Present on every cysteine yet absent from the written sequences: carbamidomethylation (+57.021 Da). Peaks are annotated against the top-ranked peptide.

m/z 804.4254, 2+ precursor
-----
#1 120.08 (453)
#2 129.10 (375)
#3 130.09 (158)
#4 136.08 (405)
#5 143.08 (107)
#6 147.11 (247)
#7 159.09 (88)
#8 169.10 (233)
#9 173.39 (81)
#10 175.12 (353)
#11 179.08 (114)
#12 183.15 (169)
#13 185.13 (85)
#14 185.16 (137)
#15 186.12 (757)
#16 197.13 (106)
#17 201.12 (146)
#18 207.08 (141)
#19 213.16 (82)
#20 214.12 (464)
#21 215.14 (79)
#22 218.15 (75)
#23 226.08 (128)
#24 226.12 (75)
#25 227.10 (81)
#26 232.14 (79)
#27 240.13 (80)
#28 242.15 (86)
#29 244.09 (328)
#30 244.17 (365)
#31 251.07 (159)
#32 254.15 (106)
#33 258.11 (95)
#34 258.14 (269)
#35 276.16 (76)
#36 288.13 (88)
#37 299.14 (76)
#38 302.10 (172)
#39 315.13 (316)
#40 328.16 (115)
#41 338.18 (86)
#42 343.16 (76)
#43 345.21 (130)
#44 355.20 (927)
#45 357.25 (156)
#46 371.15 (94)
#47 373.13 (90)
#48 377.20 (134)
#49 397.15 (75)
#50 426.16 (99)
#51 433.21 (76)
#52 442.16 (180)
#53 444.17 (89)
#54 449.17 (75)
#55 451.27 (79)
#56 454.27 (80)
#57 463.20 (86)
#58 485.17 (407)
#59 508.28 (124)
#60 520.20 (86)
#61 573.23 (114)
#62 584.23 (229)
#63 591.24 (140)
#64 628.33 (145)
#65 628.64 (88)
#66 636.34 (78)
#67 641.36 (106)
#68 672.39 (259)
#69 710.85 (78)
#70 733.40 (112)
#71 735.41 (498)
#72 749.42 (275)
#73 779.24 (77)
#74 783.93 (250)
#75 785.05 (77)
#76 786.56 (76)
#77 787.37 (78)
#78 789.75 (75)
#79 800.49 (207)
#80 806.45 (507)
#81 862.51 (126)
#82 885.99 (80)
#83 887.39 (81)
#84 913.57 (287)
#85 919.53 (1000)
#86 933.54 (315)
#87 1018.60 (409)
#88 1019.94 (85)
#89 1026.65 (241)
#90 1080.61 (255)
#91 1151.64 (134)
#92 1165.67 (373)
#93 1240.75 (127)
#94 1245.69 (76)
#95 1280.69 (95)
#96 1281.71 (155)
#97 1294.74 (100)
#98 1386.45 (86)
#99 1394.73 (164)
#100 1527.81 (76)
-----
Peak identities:
y1 +K	147.11
y2 +P	244.17
y3 +T	345.21
y4 +Y	508.28
y5 +Q	636.34
y6 +L	749.42
y7 +I	862.51
y8 +A	933.54
y9 +F	1080.61
y10 +A	1151.64
y11 +E	1280.69
y12 +N	1394.73
b2 +NV	214.12
b3 +N	328.16
y1-H2O	129.10
y1-NH3	130.09
a2	186.12
int(NEA)	315.13
int(VNE)	343.16
immonium F	120.08
immonium Y	136.08
Peptide: NVNEAFAILQYTPK
Assignment confidence: firm
Calculated mass: 1606.8355 Da | Error: +0.5 ppm | Intensity explained: 29% | Precursor neutral mass: 1606.836 Da | Residues the ladder does not order: N1-V2

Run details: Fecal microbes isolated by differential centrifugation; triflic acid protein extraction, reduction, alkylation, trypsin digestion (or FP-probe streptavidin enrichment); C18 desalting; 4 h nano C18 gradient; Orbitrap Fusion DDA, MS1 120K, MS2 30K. Recorded for this sample: organism: human gut microbiota; material: fecal microbes (stool). Proteins were cut into peptides with trypsin. Instrument = Orbitrap Fusion; fragmentation = HCD.